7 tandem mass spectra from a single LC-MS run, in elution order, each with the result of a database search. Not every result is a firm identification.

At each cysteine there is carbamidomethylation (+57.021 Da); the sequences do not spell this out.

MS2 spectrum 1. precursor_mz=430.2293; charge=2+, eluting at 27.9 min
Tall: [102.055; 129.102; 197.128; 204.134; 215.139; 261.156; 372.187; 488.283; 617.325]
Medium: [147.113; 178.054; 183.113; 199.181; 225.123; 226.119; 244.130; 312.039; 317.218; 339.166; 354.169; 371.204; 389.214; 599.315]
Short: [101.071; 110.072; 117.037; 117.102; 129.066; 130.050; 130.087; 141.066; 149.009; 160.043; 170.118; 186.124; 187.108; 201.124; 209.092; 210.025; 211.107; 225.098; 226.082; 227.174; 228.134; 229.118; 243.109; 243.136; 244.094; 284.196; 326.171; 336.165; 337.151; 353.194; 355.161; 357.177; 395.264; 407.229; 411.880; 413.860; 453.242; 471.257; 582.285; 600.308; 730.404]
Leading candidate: ELEVQNK (0.98)
Chemical formula: C36H62N10O14
Calculated mass: 858.4447 Da
Peak annotations:
101.071 imm Q
102.055 a1
129.102 y1-18
130.087 y1-17
147.113 y1
201.124 internal EV-28
211.107 internal EV-18
215.139 a2
225.123 b2-18
228.134 internal VQ
229.118 internal EV
243.109 internal QN
243.136 b2
244.130 y2-17
261.156 y2
339.166 internal EVQ-18
354.169 b3-18
357.177 internal EVQ
371.204 y3-18
372.187 y3-17
389.214 y3
471.257 y4-17
488.283 y4
617.325 y5
730.404 y6

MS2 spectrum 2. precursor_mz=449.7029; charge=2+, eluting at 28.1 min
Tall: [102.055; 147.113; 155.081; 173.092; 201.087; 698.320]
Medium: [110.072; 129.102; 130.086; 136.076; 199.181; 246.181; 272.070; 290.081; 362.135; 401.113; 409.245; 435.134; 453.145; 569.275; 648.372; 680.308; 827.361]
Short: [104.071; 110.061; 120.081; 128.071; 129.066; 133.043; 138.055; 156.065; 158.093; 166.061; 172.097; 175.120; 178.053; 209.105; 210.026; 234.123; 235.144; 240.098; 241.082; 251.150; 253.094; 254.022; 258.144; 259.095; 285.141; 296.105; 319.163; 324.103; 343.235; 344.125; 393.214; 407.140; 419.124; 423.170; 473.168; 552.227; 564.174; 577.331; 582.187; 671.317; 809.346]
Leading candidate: AEECYVK (0.98)
Chemical formula: C38H59N9O14S
Calculated mass: 897.3902 Da
Peak annotations:
102.055 imm E
129.102 y1-18
130.086 y1-17
133.043 imm C(cam)
136.076 imm Y
147.113 y1
173.092 a2
201.087 b2
241.082 internal EE-18
246.181 y2
259.095 internal EE
272.070 internal EC-18
285.141 y4^2
290.081 internal EC
296.105 internal CY-28
324.103 internal CY
401.113 internal EEC-18
409.245 y3
419.124 internal EEC
423.170 internal CYV
435.134 internal ECY-18
453.145 internal ECY
569.275 y4
582.187 internal EECY
680.308 y5-18
698.320 y5
809.346 y6-18
827.361 y6

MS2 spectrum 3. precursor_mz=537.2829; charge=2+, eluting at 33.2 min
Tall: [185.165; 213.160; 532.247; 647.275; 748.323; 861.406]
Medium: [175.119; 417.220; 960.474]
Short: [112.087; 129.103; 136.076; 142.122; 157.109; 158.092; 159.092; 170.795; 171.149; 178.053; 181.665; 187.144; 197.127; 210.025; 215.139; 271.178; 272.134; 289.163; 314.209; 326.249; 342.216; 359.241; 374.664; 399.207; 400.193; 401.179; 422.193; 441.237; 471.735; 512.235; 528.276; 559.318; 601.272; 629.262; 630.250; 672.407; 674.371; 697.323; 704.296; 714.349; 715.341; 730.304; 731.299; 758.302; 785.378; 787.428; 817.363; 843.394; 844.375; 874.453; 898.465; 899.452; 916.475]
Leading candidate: no confident match

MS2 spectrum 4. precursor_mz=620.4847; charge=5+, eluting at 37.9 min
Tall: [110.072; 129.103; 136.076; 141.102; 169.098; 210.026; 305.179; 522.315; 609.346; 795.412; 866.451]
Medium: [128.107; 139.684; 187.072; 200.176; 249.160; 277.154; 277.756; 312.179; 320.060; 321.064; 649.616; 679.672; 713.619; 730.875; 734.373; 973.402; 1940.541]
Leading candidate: APSASADHIADKFTDSESDADTAGESPIHR (0.60)
Peak annotations:
110.072 imm H
141.102 a2
169.098 b2
187.072 internal AD
305.179 y5^2
312.179 y2
522.315 y4
609.346 y5
795.412 y7
866.451 y8

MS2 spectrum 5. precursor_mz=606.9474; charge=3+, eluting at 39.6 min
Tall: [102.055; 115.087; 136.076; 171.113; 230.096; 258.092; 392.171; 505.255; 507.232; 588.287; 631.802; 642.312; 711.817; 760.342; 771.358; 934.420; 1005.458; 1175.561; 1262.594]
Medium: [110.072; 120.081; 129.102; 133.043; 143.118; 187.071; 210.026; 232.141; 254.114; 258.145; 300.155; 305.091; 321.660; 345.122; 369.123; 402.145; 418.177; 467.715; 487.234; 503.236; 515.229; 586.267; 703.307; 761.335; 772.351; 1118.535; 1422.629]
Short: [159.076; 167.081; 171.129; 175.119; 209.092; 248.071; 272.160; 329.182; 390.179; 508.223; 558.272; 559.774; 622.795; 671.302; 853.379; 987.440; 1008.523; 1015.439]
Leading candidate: unidentified

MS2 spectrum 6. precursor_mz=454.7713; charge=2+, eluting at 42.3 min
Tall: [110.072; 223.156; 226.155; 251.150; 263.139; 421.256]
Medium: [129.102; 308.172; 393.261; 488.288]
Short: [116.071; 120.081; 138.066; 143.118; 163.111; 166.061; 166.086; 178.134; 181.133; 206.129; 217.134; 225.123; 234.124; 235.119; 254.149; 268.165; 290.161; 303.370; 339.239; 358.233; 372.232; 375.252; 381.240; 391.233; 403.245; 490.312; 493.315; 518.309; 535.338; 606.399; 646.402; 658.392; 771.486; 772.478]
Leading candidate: HIGIIMPK (0.45)
Peak annotations:
110.072 imm H
129.102 y1-18
223.156 a2
226.155 y2-18
251.150 b2
290.161 b3-18
308.172 b3
393.261 a4
403.245 b4-18
421.256 b4
488.288 y4
658.392 y6
771.486 y7

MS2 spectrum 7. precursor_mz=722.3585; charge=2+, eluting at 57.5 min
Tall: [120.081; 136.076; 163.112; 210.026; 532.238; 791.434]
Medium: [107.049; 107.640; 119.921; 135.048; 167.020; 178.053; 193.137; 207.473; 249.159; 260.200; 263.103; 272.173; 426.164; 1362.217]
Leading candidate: FDYLNPATFDIK (0.65)
Peak annotations:
120.081 imm F
136.076 imm Y
260.200 y2
263.103 b2
426.164 b3
532.238 internal PATFD
791.434 y7

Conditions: Proteolysis: trypsin. Precursors were fragmented using HCD; instrument: Q Exactive.